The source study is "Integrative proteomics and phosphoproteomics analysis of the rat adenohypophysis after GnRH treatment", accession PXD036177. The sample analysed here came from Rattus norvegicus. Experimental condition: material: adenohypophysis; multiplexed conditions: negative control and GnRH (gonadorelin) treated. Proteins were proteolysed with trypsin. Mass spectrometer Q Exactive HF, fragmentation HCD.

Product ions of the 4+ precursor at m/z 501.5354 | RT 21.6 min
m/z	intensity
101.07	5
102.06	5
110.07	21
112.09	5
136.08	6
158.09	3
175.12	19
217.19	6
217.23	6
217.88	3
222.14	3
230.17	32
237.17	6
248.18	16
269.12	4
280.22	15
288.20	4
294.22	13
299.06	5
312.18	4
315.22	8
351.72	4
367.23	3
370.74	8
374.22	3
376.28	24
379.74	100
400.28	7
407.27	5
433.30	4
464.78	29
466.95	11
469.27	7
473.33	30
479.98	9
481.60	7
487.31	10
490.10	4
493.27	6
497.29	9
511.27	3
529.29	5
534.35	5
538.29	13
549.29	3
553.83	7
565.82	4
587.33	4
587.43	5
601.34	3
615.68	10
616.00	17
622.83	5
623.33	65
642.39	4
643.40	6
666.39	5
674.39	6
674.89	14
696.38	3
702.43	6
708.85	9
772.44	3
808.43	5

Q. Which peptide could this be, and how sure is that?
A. [+229.1629]-K[+229.1629]PEDW[+15.9949]DERPK[+229.1629]
Probability: 90%

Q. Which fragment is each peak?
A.
376.28  y_1
473.33  y_2
237.17  y_2++
315.22  y_3++
379.74  y_4++
538.29  y_6++
708.85  y_9++
587.43  b_1
294.22  b_1++
407.27  b_3++
464.78  b_4++
565.82  b_5++
623.33  b_6++
370.74  y_4-H2O++
529.29  y_6-H2O++
102.06  E immonium
112.09  R-NH3 immonium
230.17  whole tag